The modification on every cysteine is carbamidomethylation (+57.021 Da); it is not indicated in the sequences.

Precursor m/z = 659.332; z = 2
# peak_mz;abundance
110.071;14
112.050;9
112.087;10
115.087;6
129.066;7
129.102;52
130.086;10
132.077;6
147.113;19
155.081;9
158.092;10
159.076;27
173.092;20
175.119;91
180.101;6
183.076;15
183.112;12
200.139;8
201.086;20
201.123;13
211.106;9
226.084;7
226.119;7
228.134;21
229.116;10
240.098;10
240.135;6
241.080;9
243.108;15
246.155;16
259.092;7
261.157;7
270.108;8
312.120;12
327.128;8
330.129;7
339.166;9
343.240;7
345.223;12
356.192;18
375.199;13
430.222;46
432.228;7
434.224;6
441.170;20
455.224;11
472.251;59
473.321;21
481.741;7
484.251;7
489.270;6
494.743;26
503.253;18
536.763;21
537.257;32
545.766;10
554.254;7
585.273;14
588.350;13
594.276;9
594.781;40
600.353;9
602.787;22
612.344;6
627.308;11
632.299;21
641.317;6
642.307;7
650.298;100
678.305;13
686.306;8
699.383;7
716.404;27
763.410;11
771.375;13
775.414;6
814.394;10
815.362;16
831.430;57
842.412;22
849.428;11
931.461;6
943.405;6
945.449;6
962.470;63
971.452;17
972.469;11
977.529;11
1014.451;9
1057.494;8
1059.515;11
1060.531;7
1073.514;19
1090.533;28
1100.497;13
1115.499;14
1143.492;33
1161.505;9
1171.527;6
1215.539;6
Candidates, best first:
- LNQMDQDKVAR [near certain, 99%]
Share of listed intensity explained: 33%
Cleavages seen: 10 of 10
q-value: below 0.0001
Species: Mus musculus
Precursor neutral mass: 1316.649 Da
Assigned peaks:
112.087: immonium R-17
158.092: y(1)-17
175.119: y(1)
200.139: a(2)
211.106: b(2)-17
228.134: b(2)
246.155: y(2)
339.166: b(3)-17
345.223: y(3)
356.192: b(3)
473.321: y(4)
481.741: y(8)^2
536.763: b(9)^2
537.257: y(9)-17^2
545.766: y(9)^2
588.350: y(5)
594.276: y(10)-17^2
602.787: y(10)^2
699.383: y(6)-17
716.404: y(6)
831.430: y(7)
945.449: y(8)-17
962.470: y(8)
1073.514: y(9)-17
1090.533: y(9)

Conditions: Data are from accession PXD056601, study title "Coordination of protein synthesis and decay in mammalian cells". Sample organism: Mus musculus. Digestion: trypsin. The instrument was Orbitrap Exploris 480, and the fragmentation method was HCD.